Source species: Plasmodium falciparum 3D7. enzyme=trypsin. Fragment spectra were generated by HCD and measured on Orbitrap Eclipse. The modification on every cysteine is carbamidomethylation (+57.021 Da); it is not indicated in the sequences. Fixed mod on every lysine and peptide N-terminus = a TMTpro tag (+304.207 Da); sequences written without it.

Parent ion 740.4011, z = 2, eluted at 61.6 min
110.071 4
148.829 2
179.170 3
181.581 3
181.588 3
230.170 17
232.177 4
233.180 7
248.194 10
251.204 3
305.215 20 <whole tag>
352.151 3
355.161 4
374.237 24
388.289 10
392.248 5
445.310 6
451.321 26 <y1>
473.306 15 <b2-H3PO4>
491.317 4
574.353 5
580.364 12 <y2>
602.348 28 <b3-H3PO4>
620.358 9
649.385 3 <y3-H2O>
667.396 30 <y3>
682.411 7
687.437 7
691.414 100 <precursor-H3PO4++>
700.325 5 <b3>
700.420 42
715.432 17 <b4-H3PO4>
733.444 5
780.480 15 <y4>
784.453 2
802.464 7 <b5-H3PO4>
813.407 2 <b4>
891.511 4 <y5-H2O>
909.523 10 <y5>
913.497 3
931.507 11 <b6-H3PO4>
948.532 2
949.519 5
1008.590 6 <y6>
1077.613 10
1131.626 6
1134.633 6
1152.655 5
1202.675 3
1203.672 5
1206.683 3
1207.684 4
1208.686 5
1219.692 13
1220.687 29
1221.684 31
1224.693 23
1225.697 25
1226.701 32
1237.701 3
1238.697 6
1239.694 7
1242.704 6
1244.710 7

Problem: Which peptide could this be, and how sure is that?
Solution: S(ph)VEISEK
Probability correct: 99%

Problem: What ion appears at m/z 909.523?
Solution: m/z 909.523 is assigned as y5, that is, the last 5 residues (EISEK), charge 1+.